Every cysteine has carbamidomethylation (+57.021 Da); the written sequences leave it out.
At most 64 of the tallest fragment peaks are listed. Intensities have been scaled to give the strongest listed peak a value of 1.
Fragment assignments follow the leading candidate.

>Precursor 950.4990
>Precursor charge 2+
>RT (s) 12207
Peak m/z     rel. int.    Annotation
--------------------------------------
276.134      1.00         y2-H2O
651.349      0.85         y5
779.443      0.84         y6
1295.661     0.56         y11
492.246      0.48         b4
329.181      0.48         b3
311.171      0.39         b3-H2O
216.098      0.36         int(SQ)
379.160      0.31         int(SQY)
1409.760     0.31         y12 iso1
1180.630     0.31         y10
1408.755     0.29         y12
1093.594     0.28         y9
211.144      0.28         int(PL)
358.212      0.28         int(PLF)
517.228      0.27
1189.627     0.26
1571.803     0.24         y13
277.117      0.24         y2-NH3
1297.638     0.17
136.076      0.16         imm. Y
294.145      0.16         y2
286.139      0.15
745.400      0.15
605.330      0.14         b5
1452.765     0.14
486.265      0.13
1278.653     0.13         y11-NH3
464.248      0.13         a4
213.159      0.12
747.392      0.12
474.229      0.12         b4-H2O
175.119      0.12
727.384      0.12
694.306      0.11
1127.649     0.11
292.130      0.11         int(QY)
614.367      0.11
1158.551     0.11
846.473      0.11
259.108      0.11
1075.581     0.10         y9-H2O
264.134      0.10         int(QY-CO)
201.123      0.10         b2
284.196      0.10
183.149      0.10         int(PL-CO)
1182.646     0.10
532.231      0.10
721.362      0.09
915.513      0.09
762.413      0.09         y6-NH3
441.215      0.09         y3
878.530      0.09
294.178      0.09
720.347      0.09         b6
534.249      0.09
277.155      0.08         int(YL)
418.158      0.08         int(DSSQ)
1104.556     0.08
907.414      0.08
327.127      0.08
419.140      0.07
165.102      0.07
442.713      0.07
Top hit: LSQYLDSSQVKPLFQF
Assignment confidence: almost certain
Molecular formula: C89H134N20O26 | Calculated monoisotopic mass: 1898.9778 Da | Bonds covered: 10 of 15 | Precursor neutral mass: 1898.983 Da

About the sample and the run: This sample is of Homo sapiens origin. Allele-specific transcription factor binding at colorectal cancer risk SNPs was mapped by DNA pulldown of nuclear extracts from colorectal cancer cell lines with reference or alternate allele oligonucleotides, followed by quantitative proteomics. The design compares the two alleles of each SNP, with rs1800734 studied in most depth across three cell lines. The sample: strain: LoVo. Precursors were fragmented using HCD.